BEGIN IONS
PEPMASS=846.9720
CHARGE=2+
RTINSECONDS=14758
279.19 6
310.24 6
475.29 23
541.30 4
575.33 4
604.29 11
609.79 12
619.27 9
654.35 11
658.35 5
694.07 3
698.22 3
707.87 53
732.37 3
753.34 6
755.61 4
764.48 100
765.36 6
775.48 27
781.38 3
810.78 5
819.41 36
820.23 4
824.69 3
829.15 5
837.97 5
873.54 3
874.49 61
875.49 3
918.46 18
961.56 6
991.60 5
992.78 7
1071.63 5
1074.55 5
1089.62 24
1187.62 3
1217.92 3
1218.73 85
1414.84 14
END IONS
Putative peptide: [+229.1629]-EFIGVVSQEPVLF
Probability correct: 0.99
Modifications: a TMT 6/10/11-plex tag on the N-terminus
Molecular formula: C78[13C]4H126N15[15N]O22
Theoretical neutral mass: 1691.9337 Da
Share of listed intensity explained: 59%
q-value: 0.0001
Termini: one end was not made by the enzyme
Order not fixed by the main ion series: E1-F2, G4-V5, P10-V11, L12-F13
Annotation:
1218.73: b9
874.49: b6
819.41: y7
775.48: b5
1089.62: b8
475.29: y4
918.46: y8
1414.84: b11
604.29: y5
619.27: b3
961.56: b7
279.19: y2
1071.63: b8-H2O
837.97: precursor-H2O^2
1074.55: y10
658.35: b4-H2O
820.23: y7 iso1
732.37: y6
875.49: b6 iso1
1187.62: y11

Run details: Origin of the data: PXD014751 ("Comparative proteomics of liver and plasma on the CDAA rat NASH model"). Taxon: Rattus norvegicus. Proteins were cut into peptides with trypsin. Data were collected with CID fragmentation on Orbitrap Fusion Lumos. Fragment m/z values are accurate only to about 0.5.